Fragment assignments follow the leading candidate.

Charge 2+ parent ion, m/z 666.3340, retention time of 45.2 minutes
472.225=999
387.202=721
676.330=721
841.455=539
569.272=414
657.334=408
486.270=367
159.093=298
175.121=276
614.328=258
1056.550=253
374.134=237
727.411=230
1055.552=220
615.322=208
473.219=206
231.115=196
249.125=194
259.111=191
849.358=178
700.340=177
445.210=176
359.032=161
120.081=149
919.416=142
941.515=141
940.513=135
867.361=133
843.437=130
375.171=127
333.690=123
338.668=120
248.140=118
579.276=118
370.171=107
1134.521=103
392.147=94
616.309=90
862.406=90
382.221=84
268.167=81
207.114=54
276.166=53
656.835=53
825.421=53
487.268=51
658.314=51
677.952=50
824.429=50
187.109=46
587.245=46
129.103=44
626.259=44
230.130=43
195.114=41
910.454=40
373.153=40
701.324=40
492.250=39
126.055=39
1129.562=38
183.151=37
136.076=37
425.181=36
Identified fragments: [(387.202, "y3"), (841.455, "y7"), (657.334, "parent-H2O²⁺"), (486.270, "y4"), (175.121, "y1"), (614.328, "y5"), (1056.550, "y9 M+1"), (374.134, "b3-H2O"), (727.411, "y6"), (1055.552, "y9"), (249.125, "a2"), (259.111, "b2-H2O"), (120.081, "imm. F"), (370.171, "y3-NH3"), (392.147, "b3"), (824.429, "y7-NH3"), (587.245, "b5-H2O")]
Proposed peptide: Q[+0.9840]FDVNLQVPDR
Reliability: fairly high, 90%
Could also be: none
Chemical formula: C58H90N16O20
Calculated monoisotopic mass: 1330.6517 Da
Share of listed intensity explained: 40%
Cleavages seen: 8 of 10
Protein: Transport and Golgi organization protein 1 homolog (MIA3, Q5JRA6)
Measured neutral mass: 1330.653 Da
Order not shown by the fragments: Q1-F2, P9-D10

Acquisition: The sample comes from Homo sapiens. The sample was digested using trypsin. Fragmentation | HCD.